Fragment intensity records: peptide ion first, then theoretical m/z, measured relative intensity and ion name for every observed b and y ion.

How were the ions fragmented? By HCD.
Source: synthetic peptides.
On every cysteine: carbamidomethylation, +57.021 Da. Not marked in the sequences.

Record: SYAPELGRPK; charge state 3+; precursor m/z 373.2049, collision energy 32
pico 570.372 intens. 10000 = y5
pico 699.415 intens. 9375 = y6
pico 398.737 intens. 8125 = y7(2+)
pico 457.288 intens. 5625 = y4
pico 251.103 intens. 2708 = b2
pico 796.468 intens. 2084 = y7
pico 244.166 intens. 833 = y2
pico 147.113 intens. 625 = y1
pico 434.256 intens. 625 = y8(2+)
pico 322.140 intens. 417 = b3

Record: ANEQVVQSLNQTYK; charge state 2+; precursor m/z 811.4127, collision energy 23
pico 1080.568 intens. 10000 = y9
pico 981.500 intens. 7402 = y8
pico 542.257 intens. 6099 = b5
pico 853.441 intens. 6099 = y7
pico 1179.637 intens. 3301 = y10
pico 653.325 intens. 3101 = y5
pico 443.188 intens. 3000 = b4
pico 641.325 intens. 3000 = b6
pico 766.409 intens. 1801 = y6
pico 315.130 intens. 1700 = b3
pico 411.224 intens. 1700 = y3
pico 769.384 intens. 1600 = b7
pico 310.176 intens. 1400 = y2
pico 718.873 intens. 1400 = y12(2+)
pico 654.351 intens. 1200 = y11(2+)
pico 186.087 intens. 1100 = b2
pico 539.282 intens. 1000 = y4
pico 1307.695 intens. 1000 = y11
pico 147.113 intens. 900 = y1
pico 856.416 intens. 600 = b8
pico 969.500 intens. 500 = b9
pico 1211.601 intens. 500 = b11
pico 1312.649 intens. 400 = b12
pico 1083.543 intens. 300 = b10
pico 1436.738 intens. 300 = y12
pico 540.788 intens. 200 = y9(2+)
pico 775.894 intens. 200 = y13(2+)
pico 1475.713 intens. 200 = b13

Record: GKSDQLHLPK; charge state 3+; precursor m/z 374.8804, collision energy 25
pico 469.259 intens. 10000 = y8(2+)
pico 244.166 intens. 3501 = y2
pico 383.696 intens. 1899 = b7(2+)
pico 186.124 intens. 1801 = b2
pico 357.250 intens. 1801 = y3
pico 494.309 intens. 1500 = y4
pico 147.113 intens. 1200 = y1
pico 440.238 intens. 1100 = b8(2+)
pico 425.743 intens. 1000 = y7(2+)
pico 368.229 intens. 900 = y6(2+)
pico 247.658 intens. 800 = y4(2+)
pico 607.393 intens. 800 = y5
pico 766.384 intens. 700 = b7
pico 516.241 intens. 600 = b5
pico 629.325 intens. 600 = b6
pico 879.468 intens. 600 = b8
pico 388.183 intens. 500 = b4
pico 488.764 intens. 500 = b9(2+)
pico 735.451 intens. 500 = y6
pico 304.200 intens. 200 = y5(2+)
pico 258.624 intens. 100 = b5(2+)

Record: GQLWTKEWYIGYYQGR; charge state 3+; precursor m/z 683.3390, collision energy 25
pico 743.347 intens. 10000 = y6
pico 856.431 intens. 2800 = y7
pico 875.423 intens. 2700 = y13(2+)
pico 1192.579 intens. 2600 = b9
pico 931.965 intens. 2500 = y14(2+)
pico 523.262 intens. 2200 = y4
pico 686.326 intens. 2200 = y5
pico 186.087 intens. 2000 = b2
pico 782.383 intens. 1400 = y12(2+)
pico 596.793 intens. 1200 = b9(2+)
pico 1029.515 intens. 1200 = b8
pico 428.719 intens. 1100 = y7(2+)
pico 299.171 intens. 1000 = b3
pico 1019.495 intens. 700 = y8
pico 360.199 intens. 600 = y3
pico 653.335 intens. 500 = b10(2+)
pico 843.436 intens. 500 = b7
pico 343.666 intens. 400 = y5(2+)
pico 515.261 intens. 400 = b8(2+)
pico 681.846 intens. 400 = b11(2+)
pico 232.140 intens. 300 = y2
pico 372.177 intens. 300 = y6(2+)
pico 485.251 intens. 300 = b4
pico 731.859 intens. 300 = y11(2+)
pico 510.251 intens. 200 = y8(2+)
pico 586.298 intens. 200 = b5
pico 1305.663 intens. 200 = b10
pico 1334.616 intens. 200 = y10
pico 1362.684 intens. 200 = b11

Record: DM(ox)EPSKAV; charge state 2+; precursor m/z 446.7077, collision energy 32
pico 501.303 intens. 10000 = y5
pico 263.070 intens. 8799 = b2
pico 118.086 intens. 3501 = y1
pico 317.218 intens. 2700 = y3
pico 392.112 intens. 2300 = b3
pico 189.123 intens. 2200 = y2
pico 404.250 intens. 2100 = y4
pico 630.346 intens. 1801 = y6
pico 775.329 intens. 900 = b7
pico 251.155 intens. 500 = y5(2+)
pico 576.197 intens. 300 = b5

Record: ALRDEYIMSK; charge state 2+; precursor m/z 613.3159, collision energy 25
pico 992.487 intens. 10000 = b8
pico 861.446 intens. 9502 = b7
pico 234.145 intens. 7998 = y2
pico 365.185 intens. 5000 = y3
pico 147.113 intens. 4099 = y1
pico 1079.519 intens. 3999 = b9
pico 748.362 intens. 3601 = b6
pico 585.299 intens. 1300 = b5
pico 885.402 intens. 800 = y7
pico 431.227 intens. 700 = b7(2+)
pico 478.269 intens. 700 = y4
pico 641.333 intens. 700 = y5
pico 456.257 intens. 600 = b4
pico 770.375 intens. 500 = y6
pico 341.230 intens. 300 = b3
pico 185.128 intens. 200 = b2
pico 496.747 intens. 200 = b8(2+)

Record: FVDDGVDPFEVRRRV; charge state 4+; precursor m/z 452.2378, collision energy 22
pico 520.602 intens. 10000 = y13(3+)
pico 529.815 intens. 2500 = y8(2+)
pico 353.545 intens. 2400 = y8(3+)
pico 553.625 intens. 1801 = y14(3+)
pico 443.918 intens. 1000 = y11(3+)
pico 482.260 intens. 1000 = y12(3+)
pico 587.328 intens. 1000 = y9(2+)
pico 247.144 intens. 900 = b2
pico 665.373 intens. 900 = y11(2+)
pico 722.886 intens. 300 = y12(2+)
pico 534.219 intens. 200 = b5
pico 636.862 intens. 200 = y10(2+)
pico 780.400 intens. 200 = y13(2+)
pico 362.171 intens. 100 = b3
pico 391.888 intens. 100 = y9(3+)
pico 748.315 intens. 100 = b7

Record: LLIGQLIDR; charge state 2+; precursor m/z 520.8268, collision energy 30
pico 814.478 intens. 10000 = y7
pico 701.394 intens. 8901 = y6
pico 227.175 intens. 6899 = b2
pico 516.314 intens. 1400 = y4
pico 407.743 intens. 1200 = y7(2+)
pico 403.230 intens. 1100 = y3
pico 644.373 intens. 1100 = y5
pico 175.119 intens. 1000 = y1
pico 927.562 intens. 900 = y8
pico 290.146 intens. 500 = y2
pico 340.259 intens. 300 = b3
pico 322.690 intens. 200 = y5(2+)
pico 397.281 intens. 200 = b4
pico 464.285 intens. 200 = y8(2+)
pico 525.340 intens. 200 = b5